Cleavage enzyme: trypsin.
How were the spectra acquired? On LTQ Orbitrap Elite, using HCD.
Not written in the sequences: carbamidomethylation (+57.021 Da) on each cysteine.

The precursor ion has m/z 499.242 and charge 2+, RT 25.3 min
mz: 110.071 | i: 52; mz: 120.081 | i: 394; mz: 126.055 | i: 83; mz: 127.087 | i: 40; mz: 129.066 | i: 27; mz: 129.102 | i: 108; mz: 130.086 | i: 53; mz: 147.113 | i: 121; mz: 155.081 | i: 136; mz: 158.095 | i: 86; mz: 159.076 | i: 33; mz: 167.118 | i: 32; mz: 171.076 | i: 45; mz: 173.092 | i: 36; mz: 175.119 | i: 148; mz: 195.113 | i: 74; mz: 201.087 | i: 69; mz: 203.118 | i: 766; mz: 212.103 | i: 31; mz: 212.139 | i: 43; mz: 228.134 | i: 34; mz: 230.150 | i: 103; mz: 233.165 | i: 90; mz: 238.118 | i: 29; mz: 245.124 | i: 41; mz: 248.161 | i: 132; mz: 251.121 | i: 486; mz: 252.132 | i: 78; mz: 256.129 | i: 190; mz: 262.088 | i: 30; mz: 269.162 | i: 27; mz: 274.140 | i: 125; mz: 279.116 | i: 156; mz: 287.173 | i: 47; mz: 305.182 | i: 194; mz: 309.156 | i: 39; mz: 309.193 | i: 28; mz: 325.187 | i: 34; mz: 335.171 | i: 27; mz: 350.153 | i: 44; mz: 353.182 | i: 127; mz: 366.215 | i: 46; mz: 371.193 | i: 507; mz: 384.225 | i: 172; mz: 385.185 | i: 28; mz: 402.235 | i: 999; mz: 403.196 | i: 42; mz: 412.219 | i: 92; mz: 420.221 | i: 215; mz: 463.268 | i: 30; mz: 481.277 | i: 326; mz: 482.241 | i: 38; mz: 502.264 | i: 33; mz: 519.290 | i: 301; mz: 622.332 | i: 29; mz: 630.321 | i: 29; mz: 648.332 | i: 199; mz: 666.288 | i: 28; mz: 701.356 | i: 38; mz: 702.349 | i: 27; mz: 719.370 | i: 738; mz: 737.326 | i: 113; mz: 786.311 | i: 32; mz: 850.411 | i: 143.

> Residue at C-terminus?
Arginine, written R.

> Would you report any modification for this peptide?
No, there is none to report.

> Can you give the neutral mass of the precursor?
Neutral mass: 996.469 Da; formula: (m/z − 1.00728) × 2.

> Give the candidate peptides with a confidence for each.
FMAEVGTSR
Estimated confidence: confident

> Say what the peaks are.
m/z 719.37: y7
m/z 251.12: a2
m/z 120.08: imm. F
m/z 519.29: y5
m/z 420.22: y4
m/z 648.33: y6
m/z 279.12: b2
m/z 175.12: y1
m/z 850.41: y8
m/z 158.10: y1-NH3
m/z 350.15: b3
m/z 403.20: y4-NH3
m/z 245.12: y2-NH3
m/z 701.36: y7-H2O
m/z 502.26: y5-NH3
m/z 630.32: y6-H2O
m/z 702.35: y7-NH3

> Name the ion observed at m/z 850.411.
m/z 850.411, ion y8, the last 8 residues (MAEVGTSR), charge 1+.

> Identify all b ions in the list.
b2 and b3.

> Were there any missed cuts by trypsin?
Zero.